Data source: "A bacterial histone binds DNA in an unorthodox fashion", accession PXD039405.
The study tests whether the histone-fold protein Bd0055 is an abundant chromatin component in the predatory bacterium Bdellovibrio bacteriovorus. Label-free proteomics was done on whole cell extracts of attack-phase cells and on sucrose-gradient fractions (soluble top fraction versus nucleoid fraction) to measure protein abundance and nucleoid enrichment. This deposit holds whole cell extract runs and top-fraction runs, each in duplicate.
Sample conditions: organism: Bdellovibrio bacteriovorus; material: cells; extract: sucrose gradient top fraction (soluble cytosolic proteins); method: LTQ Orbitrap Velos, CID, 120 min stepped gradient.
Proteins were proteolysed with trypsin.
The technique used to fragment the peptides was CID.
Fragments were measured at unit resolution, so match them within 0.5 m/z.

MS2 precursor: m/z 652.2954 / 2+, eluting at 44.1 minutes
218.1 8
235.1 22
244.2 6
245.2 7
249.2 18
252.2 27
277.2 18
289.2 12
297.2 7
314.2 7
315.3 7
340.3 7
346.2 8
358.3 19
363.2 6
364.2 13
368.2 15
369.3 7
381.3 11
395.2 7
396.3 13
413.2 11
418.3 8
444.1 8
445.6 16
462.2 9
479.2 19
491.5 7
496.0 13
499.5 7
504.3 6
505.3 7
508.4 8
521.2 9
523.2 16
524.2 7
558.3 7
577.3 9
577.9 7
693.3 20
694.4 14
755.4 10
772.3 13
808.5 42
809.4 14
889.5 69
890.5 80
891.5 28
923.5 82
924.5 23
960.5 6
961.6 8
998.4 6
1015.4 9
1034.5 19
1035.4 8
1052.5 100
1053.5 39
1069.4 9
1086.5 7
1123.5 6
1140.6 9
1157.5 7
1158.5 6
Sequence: NHEDYLNEAAK
Conf.: very likely, 90%
Alternatives: -
Modified residues: none
Elemental formula: C55H82N16O21
Precursor error: -6.0 ppm
Bonds covered: 8 of 10
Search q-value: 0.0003
Source protein: TolA protein (Bd0676, Q6MQ11)
Residues: 234-244
Species: Bdellovibrio bacteriovorus
Residues whose order the peaks leave open: N1-H2, Y5-L6
Marked peaks:
218.1 8 y2+
235.1 22 b2-NH3+
244.2 6 ?
245.2 7 ?
249.2 18 ?
252.2 27 b2+
277.2 18 ?
289.2 12 y3+
297.2 7 ?
314.2 7 y6-H2O++
315.3 7 ?
340.3 7 ?
346.2 8 ?
358.3 19 ?
363.2 6 b3-H2O+
364.2 13 b3-NH3+
368.2 15 ?
369.3 7 ?
381.3 11 b3+
395.2 7 ?
396.3 13 ?
413.2 11 ?
418.3 8 y4+
444.1 8 ?
445.6 16 ?
462.2 9 y8++
479.2 19 b4-NH3+
491.5 7 ?
496.0 13 ?
499.5 7 ?
504.3 6 ?
505.3 7 ?
508.4 8 b8++
521.2 9 ?
523.2 16 ?
524.2 7 ?
558.3 7 ?
577.3 9 ?
577.9 7 ?
693.3 20 ?
694.4 14 ?
755.4 10 b6-NH3+
772.3 13 b6+
808.5 42 y7+
809.4 14 y7+ M+1
889.5 69 ?
890.5 80 ?
891.5 28 ?
923.5 82 y8+
924.5 23 y8+ M+1
960.5 6 ?
961.6 8 ?
998.4 6 b8-NH3+
1015.4 9 b8+
1034.5 19 y9-H2O+
1035.4 8 y9-H2O+ M+1
1052.5 100 y9+
1053.5 39 y9+ M+1
1069.4 9 b9-NH3+
1086.5 7 b9+
1123.5 6 ?
1140.6 9 ?
1157.5 7 b10+
1158.5 6 b10+ M+1